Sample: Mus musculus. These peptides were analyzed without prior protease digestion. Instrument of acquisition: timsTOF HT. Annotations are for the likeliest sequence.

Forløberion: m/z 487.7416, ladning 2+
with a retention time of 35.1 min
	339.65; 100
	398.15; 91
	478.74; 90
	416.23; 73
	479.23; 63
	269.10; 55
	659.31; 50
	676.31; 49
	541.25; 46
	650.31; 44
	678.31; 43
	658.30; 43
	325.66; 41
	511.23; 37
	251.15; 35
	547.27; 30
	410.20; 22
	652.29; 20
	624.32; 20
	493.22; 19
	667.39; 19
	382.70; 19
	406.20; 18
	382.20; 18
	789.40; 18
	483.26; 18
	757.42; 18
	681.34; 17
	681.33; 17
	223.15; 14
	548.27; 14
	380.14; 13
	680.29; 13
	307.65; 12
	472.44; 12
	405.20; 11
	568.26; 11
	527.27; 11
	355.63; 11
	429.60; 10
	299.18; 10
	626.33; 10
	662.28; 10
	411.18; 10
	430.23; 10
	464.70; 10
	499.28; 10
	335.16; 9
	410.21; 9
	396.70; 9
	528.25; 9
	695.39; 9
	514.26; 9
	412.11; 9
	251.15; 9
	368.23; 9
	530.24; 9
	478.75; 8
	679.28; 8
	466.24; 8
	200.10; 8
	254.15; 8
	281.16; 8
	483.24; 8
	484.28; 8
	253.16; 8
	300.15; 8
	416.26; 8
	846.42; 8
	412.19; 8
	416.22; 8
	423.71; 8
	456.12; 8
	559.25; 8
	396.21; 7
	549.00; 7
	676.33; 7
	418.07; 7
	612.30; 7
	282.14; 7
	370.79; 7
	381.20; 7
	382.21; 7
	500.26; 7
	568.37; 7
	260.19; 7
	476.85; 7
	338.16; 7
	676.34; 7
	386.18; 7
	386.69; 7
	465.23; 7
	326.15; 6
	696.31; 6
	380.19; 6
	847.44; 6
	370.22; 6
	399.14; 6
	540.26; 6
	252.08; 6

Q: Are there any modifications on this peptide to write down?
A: No, there is none to report.

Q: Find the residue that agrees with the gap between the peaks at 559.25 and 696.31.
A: Observed 137.06, residue mass 137.06, matched to histidine (H).

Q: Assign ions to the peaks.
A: 416.23 is y3; 547.27 is y4; 676.31 is y5; 789.40 is y6; 846.42 is y7; 423.71 is y7(2+); 559.25 is b5; 696.31 is b6; 405.20 is b7(2+); 658.30 is y5-H2O; 281.16 is b3-H2O; 282.14 is b3-NH3; 410.20 is b4-H2O; 411.18 is b4-NH3; 541.25 is b5-H2O; 678.31 is b6-H2O; 679.28 is b6-NH3; 339.65 is b6-H2O(2+); 478.74 is precursor-H2O(2+); 479.23 is precursor-NH3(2+); 300.15 is GIE internal; 380.14 is EMH-H2O internal; 398.15 is EMH internal; 511.23 is IEMH internal

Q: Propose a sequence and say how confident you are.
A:
#1 QGIEMHLF (0.99)

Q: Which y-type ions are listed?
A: y3, y4, y5, y6 and y7.

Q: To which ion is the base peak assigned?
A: You are looking at b6-H2O(2+) at m/z 339.65, which corresponds to the first 6 residues (QGIEMH), charge 2+ after loss of water.